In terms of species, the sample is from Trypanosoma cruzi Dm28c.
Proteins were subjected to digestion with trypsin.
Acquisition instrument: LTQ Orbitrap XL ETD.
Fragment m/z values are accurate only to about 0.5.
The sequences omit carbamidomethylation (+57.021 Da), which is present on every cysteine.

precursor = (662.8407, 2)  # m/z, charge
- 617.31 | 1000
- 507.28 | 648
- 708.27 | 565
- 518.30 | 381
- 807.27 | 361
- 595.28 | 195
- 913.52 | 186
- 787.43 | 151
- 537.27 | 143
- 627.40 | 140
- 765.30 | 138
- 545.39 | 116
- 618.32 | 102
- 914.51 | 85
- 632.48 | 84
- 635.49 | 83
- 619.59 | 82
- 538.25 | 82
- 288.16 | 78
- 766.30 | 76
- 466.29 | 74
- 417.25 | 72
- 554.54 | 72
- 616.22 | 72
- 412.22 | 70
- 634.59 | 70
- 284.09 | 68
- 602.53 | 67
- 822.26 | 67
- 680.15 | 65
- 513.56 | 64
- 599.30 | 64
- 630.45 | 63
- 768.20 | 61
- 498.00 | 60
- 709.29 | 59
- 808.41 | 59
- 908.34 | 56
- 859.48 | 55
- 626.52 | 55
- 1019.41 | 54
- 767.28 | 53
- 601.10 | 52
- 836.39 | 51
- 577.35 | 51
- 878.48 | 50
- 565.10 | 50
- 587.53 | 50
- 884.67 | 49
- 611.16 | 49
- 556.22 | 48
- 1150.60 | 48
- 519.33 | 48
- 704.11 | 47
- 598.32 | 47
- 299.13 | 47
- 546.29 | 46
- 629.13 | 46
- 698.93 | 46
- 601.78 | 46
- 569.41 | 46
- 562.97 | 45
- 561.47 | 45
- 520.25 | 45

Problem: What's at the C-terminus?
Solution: Arginine [R].

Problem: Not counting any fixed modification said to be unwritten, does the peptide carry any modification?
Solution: Yes (cyclisation to pyroglutamate on the N-terminus).

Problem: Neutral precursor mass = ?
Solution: Neutral mass: 1323.667 Da; formula: (m/z − 1.00728) × 2.

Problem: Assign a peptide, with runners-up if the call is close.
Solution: (pyro)-QAEPEGLVTELR
Assignment confidence: confident

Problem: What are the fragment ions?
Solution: 617.31 [y(5)], 507.28 [y(9)++], 708.27 [b(7)], 518.30 [y(4)], 807.27 [b(8)], 595.28 [b(6)], 787.43 [y(7)], 618.32 [y(5) 13C], 288.16 [y(2)], 417.25 [y(3)], 284.09 [a(3)], 599.30 [y(5)-H2O], 709.29 [b(7) 13C], 808.41 [b(8) 13C], 908.34 [b(9)], 1019.41 [b(10)-H2O], 1150.60 [b(11)], 519.33 [y(4) 13C]

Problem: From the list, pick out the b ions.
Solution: b6, b7, b8, b9 and b11.

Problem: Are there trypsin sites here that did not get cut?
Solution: Missed cleavages: none.

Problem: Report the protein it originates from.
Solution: Uncharacterized protein (TCDM_05596, V5DEL8), residues 422 to 433.

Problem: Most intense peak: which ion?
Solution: The peak at m/z 617.31 belongs to y(5), i.e. the last 5 residues (VTELR), charge 1+.